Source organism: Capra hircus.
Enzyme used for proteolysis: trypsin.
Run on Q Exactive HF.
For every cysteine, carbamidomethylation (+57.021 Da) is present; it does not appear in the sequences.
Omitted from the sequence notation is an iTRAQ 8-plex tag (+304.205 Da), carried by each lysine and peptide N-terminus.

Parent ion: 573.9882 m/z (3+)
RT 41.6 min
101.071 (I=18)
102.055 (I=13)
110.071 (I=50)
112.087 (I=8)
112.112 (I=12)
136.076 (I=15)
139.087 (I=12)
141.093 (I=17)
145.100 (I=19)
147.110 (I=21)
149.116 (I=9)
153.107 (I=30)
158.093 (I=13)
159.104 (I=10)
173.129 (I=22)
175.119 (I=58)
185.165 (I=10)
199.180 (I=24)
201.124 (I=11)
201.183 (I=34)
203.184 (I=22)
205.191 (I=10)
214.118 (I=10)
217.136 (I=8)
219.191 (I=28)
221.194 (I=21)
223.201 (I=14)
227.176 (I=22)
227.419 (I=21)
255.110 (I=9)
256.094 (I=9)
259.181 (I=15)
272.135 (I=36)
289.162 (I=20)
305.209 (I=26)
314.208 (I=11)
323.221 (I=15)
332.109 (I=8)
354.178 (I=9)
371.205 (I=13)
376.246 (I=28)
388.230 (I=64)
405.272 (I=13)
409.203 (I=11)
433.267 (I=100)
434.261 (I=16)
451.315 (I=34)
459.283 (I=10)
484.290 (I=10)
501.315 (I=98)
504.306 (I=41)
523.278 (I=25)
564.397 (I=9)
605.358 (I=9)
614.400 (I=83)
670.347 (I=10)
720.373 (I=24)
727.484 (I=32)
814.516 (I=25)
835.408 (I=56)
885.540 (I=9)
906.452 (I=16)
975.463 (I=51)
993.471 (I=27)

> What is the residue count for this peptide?
Peptide length = 13 residues.

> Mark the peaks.
m/z 175.119: y1 +R
m/z 289.162: y2 +N
m/z 388.230: y3 +V
m/z 501.315: y4 +I
m/z 614.400: y5 +L
m/z 727.484: y6 +L
m/z 814.516: y7 +S
m/z 885.540: y8 +A
m/z 433.267: b1 +Q
m/z 504.306: b2 +A
m/z 605.358: b3 +T
m/z 720.373: b4 +D
m/z 835.408: b5 +D
m/z 906.452: b6 +A
m/z 993.471: b7 +S
m/z 158.093: y1-NH3
m/z 272.135: y2-NH3
m/z 371.205: y3-NH3
m/z 484.290: y4-NH3
m/z 975.463: b7-H2O
m/z 405.272: a1
m/z 173.129: int(SL-CO)
m/z 199.180: int(LL-CO)
m/z 201.124: int(SL)
m/z 214.118: int(VN)
m/z 227.176: int(LL)
m/z 314.208: int(SLL)
m/z 332.109: int(TDD)
m/z 101.071: imm. Q
m/z 112.087: imm. R-NH3

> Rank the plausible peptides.
1. QATDDASLLIVNR	99%

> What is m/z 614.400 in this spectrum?
The ion y5 accounts for m/z 614.400: the last 5 residues (LIVNR), charge 1+.

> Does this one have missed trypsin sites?
None were missed.